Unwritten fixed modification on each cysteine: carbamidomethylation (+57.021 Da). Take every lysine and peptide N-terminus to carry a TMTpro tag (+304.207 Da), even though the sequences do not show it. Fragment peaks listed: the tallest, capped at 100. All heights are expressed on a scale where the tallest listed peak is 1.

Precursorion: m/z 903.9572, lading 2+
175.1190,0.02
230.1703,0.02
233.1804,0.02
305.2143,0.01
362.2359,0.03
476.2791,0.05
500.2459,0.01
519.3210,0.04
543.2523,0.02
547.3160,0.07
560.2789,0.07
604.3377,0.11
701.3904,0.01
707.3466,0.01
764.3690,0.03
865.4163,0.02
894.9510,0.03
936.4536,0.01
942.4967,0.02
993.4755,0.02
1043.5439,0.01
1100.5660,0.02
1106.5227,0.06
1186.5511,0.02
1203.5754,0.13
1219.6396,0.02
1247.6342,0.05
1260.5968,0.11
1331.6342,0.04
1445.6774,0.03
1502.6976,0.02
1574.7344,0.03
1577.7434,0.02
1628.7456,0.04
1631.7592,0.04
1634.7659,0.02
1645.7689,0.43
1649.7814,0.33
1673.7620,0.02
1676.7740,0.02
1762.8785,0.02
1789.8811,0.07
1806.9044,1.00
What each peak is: 175.12 [y1] | 305.21 [tag ion] | 362.24 [b1] | 476.28 [b2] | 519.32 [a3] | 543.25 [y6-NH3] | 547.32 [b3] | 560.28 [y6] | 604.34 [b4] | 701.39 [b5] | 707.35 [y7] | 764.37 [y8] | 865.42 [y9] | 894.95 [p-H2O++] | 936.45 [y10] | 942.50 [b8] | 993.48 [y11] | 1043.54 [b9] | 1100.57 [b10] | 1106.52 [y12] | 1186.55 [y13-NH3] | 1203.58 [y13] | 1219.64 [a11] | 1247.63 [b11] | 1260.60 [y14] | 1331.63 [y15] | 1445.68 [y16] | 1806.90 [p]
First choice: GNAGPP[Oxidation]GATGFP[Oxidation]GASGR
Confidence: fair, 75%

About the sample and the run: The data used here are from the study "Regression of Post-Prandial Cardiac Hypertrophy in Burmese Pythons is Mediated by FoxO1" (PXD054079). Biological source: Python bivittatus. Experimental condition: material: heart ventricle tissue; mixed: pooled feeding timepoints (TMT multiplex). Proteins were cut into peptides with trypsin. Measurements were performed with Q Exactive HF-X as the instrument. These are deconvoluted peaks, so an ion of higher charge, the precursor included, can appear at its 1+ m/z.